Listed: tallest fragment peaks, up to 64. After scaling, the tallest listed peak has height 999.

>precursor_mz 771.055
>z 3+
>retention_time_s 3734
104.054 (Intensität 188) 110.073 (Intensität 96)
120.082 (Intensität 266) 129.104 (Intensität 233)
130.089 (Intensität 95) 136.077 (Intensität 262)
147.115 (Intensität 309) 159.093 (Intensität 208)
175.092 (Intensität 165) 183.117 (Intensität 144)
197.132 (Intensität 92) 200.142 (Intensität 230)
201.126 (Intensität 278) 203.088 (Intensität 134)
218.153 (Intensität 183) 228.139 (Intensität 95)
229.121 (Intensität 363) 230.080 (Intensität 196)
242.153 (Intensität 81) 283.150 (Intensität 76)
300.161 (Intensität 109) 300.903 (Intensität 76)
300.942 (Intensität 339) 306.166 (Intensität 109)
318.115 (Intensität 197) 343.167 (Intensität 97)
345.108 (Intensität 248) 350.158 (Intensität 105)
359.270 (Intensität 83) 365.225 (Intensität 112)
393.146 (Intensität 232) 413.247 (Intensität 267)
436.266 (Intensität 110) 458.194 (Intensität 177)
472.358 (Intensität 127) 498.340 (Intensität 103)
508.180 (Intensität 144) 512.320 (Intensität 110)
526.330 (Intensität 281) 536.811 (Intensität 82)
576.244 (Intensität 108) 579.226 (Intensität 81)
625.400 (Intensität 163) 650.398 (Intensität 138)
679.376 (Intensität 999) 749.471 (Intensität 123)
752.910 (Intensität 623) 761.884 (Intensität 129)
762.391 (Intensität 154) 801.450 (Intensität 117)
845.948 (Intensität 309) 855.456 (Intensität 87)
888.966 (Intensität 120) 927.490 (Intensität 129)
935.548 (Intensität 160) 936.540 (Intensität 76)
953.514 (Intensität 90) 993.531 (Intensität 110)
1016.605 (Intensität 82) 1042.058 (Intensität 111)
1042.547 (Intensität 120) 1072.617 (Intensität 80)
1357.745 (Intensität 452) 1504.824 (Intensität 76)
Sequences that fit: {"IDNDYWFPSTHWVTIAFAK": "almost certain"}
PTMs: none
Elemental formula: C112H151N25O29
Monoisotopic mass: 2310.1110 Da
Matched intensity: 62%
Bonds covered: 14 of 18
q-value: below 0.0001
Residues the ladder does not order: I1-D2, P8-T10, T14-I15
Fragment ions: y12++ at 679.376, y13++ at 752.910, y12 at 1357.745, b2 at 229.121, y1 at 147.115, y14++ at 845.948, a2 at 201.126, immonium F at 120.082, immonium Y at 136.077, DND internal at 345.108, y1-H2O at 129.104, NDY internal at 393.146, y2-H2O at 200.142, immonium W at 159.093, DN internal at 230.080, y2 at 218.153, b4 at 458.194, y8 at 935.548, y3++ at 183.117, y6 at 650.398, y15++ at 927.490, y7 at 749.471, y3 at 365.225, y4 at 436.266, b3 at 343.167, immonium H at 110.073, y1-NH3 at 130.089, y9++ at 536.811, NDYW internal at 579.226, y9 at 1072.617, y13 at 1504.824

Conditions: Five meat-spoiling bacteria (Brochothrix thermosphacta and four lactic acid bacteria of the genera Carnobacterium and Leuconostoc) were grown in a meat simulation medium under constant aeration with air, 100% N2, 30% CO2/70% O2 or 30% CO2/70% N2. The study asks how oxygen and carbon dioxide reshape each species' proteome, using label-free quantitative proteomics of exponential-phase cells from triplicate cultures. Sample conditions: material: bacterial cells; medium: meat simulation medium; time: exponential growth phase. For digestion, trypsin was used. MS instrument: Q Exactive HF-X | fragmentation: HCD.